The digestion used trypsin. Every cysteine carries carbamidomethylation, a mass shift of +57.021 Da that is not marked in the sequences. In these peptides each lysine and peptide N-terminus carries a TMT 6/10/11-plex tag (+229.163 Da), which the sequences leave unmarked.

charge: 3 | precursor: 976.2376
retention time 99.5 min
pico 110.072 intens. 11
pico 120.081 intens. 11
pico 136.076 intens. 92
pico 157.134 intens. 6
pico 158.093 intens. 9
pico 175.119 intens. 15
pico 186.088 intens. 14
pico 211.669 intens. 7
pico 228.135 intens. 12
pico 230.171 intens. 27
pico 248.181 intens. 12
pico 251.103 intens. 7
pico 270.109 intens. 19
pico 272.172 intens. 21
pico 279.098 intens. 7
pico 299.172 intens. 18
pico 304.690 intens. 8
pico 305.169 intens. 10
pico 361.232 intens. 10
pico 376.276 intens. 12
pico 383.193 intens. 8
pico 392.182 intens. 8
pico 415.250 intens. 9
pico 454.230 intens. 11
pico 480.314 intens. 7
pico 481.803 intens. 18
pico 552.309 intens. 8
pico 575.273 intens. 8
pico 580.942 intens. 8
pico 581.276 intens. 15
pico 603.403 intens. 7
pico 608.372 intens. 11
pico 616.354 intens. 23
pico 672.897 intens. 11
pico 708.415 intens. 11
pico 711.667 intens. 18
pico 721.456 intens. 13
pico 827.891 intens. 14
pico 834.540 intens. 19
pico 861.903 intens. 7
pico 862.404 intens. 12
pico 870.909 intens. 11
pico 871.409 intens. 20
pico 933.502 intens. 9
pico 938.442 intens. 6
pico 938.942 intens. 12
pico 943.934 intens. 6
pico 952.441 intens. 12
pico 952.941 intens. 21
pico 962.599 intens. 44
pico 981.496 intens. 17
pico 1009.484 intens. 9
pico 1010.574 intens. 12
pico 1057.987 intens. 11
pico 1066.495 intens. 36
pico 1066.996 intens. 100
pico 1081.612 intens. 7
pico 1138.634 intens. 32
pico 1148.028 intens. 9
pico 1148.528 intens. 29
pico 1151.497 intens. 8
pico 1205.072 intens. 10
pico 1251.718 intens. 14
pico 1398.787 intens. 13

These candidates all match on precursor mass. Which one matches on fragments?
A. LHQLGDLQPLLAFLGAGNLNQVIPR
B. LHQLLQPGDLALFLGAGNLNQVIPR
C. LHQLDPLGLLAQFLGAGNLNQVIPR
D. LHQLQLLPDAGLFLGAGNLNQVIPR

Chosen: B (LHQLLQPGDLALFLGAGNLNQVIPR). b and y ions matched in the spectrum: 14 for A, 18 for B, 12 for C and 15 for D.

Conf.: 99%
Interpreted peaks:
175.119 y1
272.172 y2
1010.574 y9
1081.612 y10
1138.634 y11
1251.718 y12
1398.787 y13
480.314 b2
608.372 b3
304.690 b3²⁺
721.456 b4
361.232 b4²⁺
834.540 b5
962.599 b6
481.803 b6²⁺
616.354 b9²⁺
672.897 b10²⁺
708.415 b11²⁺
158.093 y1-NH3
186.088 internal-GAG
270.109 internal-PGD
299.172 internal-LGAG
383.193 internal-PGDL
454.230 internal-PGDLA
110.072 imm. H
120.081 imm. F
230.171 cleaved tag